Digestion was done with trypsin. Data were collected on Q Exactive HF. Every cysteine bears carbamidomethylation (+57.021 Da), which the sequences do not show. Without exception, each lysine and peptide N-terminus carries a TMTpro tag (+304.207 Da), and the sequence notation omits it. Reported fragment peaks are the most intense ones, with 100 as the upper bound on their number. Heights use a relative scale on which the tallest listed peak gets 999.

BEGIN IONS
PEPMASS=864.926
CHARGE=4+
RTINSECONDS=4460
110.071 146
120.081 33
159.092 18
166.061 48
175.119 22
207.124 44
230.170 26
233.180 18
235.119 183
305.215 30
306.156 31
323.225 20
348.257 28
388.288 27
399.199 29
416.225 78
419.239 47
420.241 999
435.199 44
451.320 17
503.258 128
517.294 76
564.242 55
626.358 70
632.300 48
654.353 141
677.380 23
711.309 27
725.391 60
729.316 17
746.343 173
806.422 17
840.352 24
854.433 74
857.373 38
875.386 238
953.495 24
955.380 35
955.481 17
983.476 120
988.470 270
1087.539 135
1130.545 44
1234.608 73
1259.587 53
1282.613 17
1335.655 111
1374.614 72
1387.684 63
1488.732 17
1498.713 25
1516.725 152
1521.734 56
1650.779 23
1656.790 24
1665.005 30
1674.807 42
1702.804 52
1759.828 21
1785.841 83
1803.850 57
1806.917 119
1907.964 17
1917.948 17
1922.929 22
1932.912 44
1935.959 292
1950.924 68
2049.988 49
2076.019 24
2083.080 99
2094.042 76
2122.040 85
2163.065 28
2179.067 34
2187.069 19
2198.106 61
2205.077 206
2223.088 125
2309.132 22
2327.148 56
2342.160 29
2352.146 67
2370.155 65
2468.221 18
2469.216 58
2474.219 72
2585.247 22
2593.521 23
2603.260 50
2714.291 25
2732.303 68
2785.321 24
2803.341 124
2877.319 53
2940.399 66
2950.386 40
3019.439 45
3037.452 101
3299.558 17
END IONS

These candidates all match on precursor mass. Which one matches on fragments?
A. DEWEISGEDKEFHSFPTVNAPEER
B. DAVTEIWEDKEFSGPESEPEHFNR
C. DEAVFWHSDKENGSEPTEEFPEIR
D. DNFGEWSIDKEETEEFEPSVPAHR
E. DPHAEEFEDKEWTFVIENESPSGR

E - DPHAEEFEDKEWTFVIENESPSGR.

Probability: 99%
What each peak is:
175.119: y1 +R
416.225: y4 +PSG
503.258: y5 +S
632.300: y6 +E
746.343: y7 +N
875.386: y8 +E
988.470: y9 +I
1087.539: y10 +V
1234.608: y11 +F
1335.655: y12 +T
1521.734: y13 +W
1650.779: y14 +E
2083.080: y15 +K
2198.106: y16 +D
2327.148: y17 +E
2474.219: y18 +F
2603.260: y19 +E
2732.303: y20 +E
2803.341: y21 +A
2940.399: y22 +H
3037.452: y23 +P
420.241: b1 +D
517.294: b2 +P
654.353: b3 +H
725.391: b4 +A
854.433: b5 +E
983.476: b6 +E
1130.545: b7 +F
1259.587: b8 +E
1374.614: b9 +D
1806.917: b10 +K
1935.959: b11 +E
2122.040: b12 +W
2223.088: b13 +T
2370.155: b14 +F
2469.216: b15 +V
399.199: y4-NH3
729.316: y7-NH3
857.373: y8-H2O
2309.132: y17-H2O
2585.247: y19-H2O
2714.291: y20-H2O
2785.321: y21-H2O
3019.439: y23-H2O
1917.948: b11-H2O
2205.077: b13-H2O
2352.146: b14-H2O
626.358: a3
955.481: a6
1907.964: a11
2094.042: a12
2342.160: a14
207.124: int. PH-CO
235.119: int. PH
306.156: int. PHA
435.199: int. PHAE
564.242: int. EWTF
677.380: int. EDK
711.309: int. PHAEEF
806.422: int. EDKE
110.071: immonium H
120.081: immonium F
159.092: immonium W
305.215: cleaved tag